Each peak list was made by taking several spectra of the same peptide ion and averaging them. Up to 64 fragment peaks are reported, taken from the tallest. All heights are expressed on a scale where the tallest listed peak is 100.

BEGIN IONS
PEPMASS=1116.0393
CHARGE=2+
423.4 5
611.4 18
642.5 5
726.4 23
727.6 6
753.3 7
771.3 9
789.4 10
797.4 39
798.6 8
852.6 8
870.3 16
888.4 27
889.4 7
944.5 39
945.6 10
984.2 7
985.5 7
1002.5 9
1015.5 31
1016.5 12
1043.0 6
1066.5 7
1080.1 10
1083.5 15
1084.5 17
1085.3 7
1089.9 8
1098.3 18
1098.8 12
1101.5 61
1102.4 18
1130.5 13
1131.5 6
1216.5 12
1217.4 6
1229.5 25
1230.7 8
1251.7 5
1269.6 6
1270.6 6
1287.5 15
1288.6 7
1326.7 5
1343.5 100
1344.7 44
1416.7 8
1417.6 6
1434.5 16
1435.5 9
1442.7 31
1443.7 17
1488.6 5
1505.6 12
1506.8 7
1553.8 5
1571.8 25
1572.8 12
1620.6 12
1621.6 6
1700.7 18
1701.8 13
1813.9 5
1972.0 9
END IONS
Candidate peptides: {"SGVSSLEEVNVDAFADSTYLK": "almost certain, 99%"}
Modifications: none | Formula: C97H151N23O37 | Monoisotopic mass: 2230.0641 Da | Intensity explained: 89% | Bonds covered: 14 of 20 | Protein match: Protein sly1 (sly1, O74534) | Protein positions: 341-361 | Protein's organism: Schizosaccharomyces pombe | Stretches of unproven order: S1-S5, S17-T18, L20-K21
Labelled peaks:
mz,ion
423.4,y3+
611.4,y5+
726.4,y6+
797.4,y7+
944.5,y8+
1015.5,y9+
1130.5,y10+
1229.5,y11+
1343.5,y12+
1442.7,y13+
1571.8,y14+
1700.7,y15+
1813.9,y16+
789.4,b8+
888.4,b9+
1002.5,b10+
1101.5,b11+
1216.5,b12+
1287.5,b13+
1434.5,b14+
1505.6,b15+
1620.6,b16+
1972.0,b19+
1326.7,y12-NH3+
1553.8,y14-H2O+
642.5,b7-H2O+
771.3,b8-H2O+
870.3,b9-H2O+
1083.5,b11-H2O+
1084.5,b11-NH3+
1269.6,b13-H2O+
1270.6,b13-NH3+
1416.7,b14-H2O+
1488.6,b15-NH3+
727.6,y6+ isotope
798.6,y7+ isotope
889.4,b9+ isotope
945.6,y8+ isotope
1016.5,y9+ isotope
1085.3,b11-NH3+ isotope
1102.4,b11+ isotope
1131.5,y10+ isotope
1217.4,b12+ isotope
1230.7,y11+ isotope
1288.6,b13+ isotope
1344.7,y12+ isotope
1435.5,b14+ isotope
1443.7,y13+ isotope
1572.8,y14+ isotope
1621.6,b16+ isotope
1701.8,y15+ isotope

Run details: Organism(s): Schizosaccharomyces pombe. Fragmentation type: CID. Low-resolution MS/MS; allow 0.5 m/z on fragment masses.